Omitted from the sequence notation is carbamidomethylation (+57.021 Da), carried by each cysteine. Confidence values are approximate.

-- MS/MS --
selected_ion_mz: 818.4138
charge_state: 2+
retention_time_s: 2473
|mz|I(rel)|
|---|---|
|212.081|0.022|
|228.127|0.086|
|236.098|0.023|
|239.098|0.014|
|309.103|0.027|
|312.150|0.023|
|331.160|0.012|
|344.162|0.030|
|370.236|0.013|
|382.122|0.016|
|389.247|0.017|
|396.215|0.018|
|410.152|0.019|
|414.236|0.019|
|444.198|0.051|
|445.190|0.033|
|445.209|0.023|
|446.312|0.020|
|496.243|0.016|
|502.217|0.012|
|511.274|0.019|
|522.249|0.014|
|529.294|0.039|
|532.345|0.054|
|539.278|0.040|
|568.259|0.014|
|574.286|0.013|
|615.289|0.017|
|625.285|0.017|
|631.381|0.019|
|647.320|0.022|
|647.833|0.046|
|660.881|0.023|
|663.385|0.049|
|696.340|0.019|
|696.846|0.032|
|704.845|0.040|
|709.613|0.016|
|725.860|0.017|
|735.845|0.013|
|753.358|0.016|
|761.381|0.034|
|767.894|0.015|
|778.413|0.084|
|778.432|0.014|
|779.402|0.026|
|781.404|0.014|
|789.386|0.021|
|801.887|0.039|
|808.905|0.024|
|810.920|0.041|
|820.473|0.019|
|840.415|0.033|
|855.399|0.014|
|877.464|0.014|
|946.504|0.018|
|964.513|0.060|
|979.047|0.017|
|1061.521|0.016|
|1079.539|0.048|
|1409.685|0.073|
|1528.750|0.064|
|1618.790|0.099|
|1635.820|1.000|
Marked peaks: y(5) at 532.345 | y(6) +M at 663.385 | y(7) +D at 778.413 | y(9) +SV at 964.513 | y(10) +D at 1079.539 | y(13)^2 +DTL at 704.845 | y(9)-H2O at 946.504 | y(10)-H2O at 1061.521 | y(13)-NH3^2 at 696.340 | b(5)-H2O at 539.278 | b(8)-H2O at 840.415 | prec at 1635.820 | y(13)-NH3^2 isotope at 696.846
Peptide candidates:
* NIDTLDSVDMSIGKK, probability 99%
Mods: none | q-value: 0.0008 | Observed mass: 1634.813 Da | Specificity: one end was not made by the enzyme

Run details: The peptides come from proteins digested with trypsin.